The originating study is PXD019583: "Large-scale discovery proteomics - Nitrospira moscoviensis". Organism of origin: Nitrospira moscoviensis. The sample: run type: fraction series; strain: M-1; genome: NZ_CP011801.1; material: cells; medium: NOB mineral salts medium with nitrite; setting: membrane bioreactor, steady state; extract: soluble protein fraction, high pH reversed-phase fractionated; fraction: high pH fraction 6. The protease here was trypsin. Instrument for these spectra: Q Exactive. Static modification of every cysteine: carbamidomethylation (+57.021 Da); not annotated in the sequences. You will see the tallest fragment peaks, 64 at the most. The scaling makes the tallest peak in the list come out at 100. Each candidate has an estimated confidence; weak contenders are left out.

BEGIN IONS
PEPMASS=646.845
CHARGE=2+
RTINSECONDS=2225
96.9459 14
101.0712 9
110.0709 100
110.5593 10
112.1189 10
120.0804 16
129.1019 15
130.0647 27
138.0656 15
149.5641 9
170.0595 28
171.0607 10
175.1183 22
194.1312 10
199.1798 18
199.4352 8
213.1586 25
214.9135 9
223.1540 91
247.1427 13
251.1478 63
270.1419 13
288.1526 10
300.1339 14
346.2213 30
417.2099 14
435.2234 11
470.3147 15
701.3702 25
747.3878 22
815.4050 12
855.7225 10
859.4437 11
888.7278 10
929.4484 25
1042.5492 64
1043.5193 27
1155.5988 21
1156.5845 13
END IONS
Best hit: HLLNNPGLMQR
Reliability: very strong, 99%
Calculated mass: 1291.6819 Da; Intensity explained: 54%; Bond coverage: 6 of 10; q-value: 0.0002; Neutral mass: 1291.675 Da; Residues whose order the peaks leave open: P6-Q10
What each peak is: 101.07 [imm(Q)] | 110.07 [imm(H)] | 175.12 [y1] | 223.15 [a2] | 251.15 [b2] | 288.15 [b5-NH3²⁺] | 346.22 [b3-H2O] | 701.37 [y6] | 815.41 [y7] | 929.45 [y8] | 1042.55 [y9] | 1155.60 [y10]